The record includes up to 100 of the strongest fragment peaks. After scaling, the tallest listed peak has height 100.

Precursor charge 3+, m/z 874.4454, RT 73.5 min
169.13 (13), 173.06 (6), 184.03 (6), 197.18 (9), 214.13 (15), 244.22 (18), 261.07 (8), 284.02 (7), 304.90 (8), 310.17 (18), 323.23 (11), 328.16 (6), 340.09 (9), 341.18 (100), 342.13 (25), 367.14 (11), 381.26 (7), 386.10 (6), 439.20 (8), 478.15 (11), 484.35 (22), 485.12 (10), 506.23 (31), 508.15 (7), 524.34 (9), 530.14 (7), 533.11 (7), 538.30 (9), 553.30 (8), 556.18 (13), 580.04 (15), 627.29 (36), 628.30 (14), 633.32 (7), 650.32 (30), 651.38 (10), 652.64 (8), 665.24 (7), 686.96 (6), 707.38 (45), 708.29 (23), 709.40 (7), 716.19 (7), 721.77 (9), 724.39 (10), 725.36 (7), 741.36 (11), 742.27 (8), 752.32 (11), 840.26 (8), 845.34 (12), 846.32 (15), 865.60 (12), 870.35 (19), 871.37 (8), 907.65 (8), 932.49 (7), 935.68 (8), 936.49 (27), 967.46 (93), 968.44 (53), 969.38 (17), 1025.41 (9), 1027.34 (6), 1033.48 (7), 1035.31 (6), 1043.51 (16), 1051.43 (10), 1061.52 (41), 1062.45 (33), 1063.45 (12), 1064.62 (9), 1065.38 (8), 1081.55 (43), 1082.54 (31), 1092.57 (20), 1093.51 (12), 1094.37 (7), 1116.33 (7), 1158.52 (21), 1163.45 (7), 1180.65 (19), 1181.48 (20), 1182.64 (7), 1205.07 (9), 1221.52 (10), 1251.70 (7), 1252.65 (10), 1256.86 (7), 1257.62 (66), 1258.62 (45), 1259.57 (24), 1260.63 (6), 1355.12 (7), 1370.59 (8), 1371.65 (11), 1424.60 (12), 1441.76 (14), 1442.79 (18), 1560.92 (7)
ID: YGVGEPLESEPVLAVNPYGPPDPPK - firm, 99%
PTMs: none
Chemical formula: C121H181N27O38
Precursor mass error: +3.2 ppm
Explained intensity: 54%
Protein match: Titin (TTN, Q8WZ42)
Interpreted peaks: 244.22 y(2)+, 341.18 y(3)+, 553.30 y(5)+, 650.32 y(6)+, 707.38 y(7)+, 870.35 y(8)+, 967.46 y(9)+, 484.35 y(9)++, 1081.55 y(10)+, 1180.65 y(11)+, 1251.70 y(12)+, 1560.92 y(15)+, 506.23 b(5)+, 932.49 b(9)+, 1061.52 b(10)+, 1158.52 b(11)+, 1257.62 b(12)+, 1370.59 b(13)+, 1441.76 b(14)+, 1035.31 b(20)++, 323.23 y(3)-H2O+, 439.20 y(4)-NH3+, 633.32 y(6)-NH3+, 1043.51 b(10)-H2O+, 1033.48 a(10)+, 845.34 b(8)+ or y(16)++, 651.38 y(6)+ 13C, 708.29 y(7)+ 13C, 871.37 y(8)+ 13C, 968.44 y(9)+ 13C, 1062.45 b(10)+ 13C, 1082.54 y(10)+ 13C, 1258.62 b(12)+ 13C

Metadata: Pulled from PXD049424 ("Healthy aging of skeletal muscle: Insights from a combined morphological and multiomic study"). The sample under study is from Homo sapiens. Cryosections lysed in SDS buffer with sonication, reduced (TCEP), alkylated (IAA), S-Trap trypsin digestion; nano-LC C18 120 min gradient, DIA acquisition on Orbitrap with iRT standards; MaxQuant library-based LFQ. Experimental condition: material: skeletal muscle biopsy; clinical group: healthy (no neuromuscular disorder); extract: whole tissue protein lysate, tryptic digest. Proteins were digested with trypsin. The measurements used Orbitrap Fusion Lumos as the mass spectrometer and HCD for fragmentation. Fragment tolerance: 0.5 m/z.